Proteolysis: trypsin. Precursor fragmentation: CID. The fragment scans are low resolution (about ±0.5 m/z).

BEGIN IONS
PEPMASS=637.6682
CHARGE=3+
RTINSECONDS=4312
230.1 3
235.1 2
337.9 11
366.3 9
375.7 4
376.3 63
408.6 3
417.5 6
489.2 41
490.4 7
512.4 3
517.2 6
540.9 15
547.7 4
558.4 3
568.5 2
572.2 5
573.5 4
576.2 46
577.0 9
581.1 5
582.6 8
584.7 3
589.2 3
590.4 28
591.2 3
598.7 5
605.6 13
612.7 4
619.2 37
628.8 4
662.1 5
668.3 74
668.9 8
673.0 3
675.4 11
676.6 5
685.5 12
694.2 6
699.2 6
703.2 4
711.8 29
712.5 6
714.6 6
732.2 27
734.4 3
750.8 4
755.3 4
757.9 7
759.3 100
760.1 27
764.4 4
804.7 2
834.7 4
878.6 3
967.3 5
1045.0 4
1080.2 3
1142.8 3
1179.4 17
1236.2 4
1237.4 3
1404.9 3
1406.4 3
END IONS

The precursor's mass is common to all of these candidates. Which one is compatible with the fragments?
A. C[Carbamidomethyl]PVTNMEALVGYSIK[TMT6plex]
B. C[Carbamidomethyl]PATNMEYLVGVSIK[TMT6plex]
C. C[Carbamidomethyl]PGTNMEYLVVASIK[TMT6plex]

C[Carbamidomethyl]PATNMEYLVGVSIK[TMT6plex] (B). Count of matched b and y ions: 5 for A, 13 for B and 3 for C.

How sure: 0.98
Annotation: 376.3 y1 | 489.2 y2 | 576.2 y3 | 675.4 y4 | 732.2 y5 | 967.3 b8 | 540.9 b9^2 | 1179.4 b10 | 590.4 b10^2 | 668.3 b12^2 | 711.8 b13^2 | 558.4 y3-H2O | 759.3 b14-H2O^2 | 230.1 a2 | 619.2 y9^2 or b11^2 | 577.0 y3 M+1 | 676.6 y4 M+1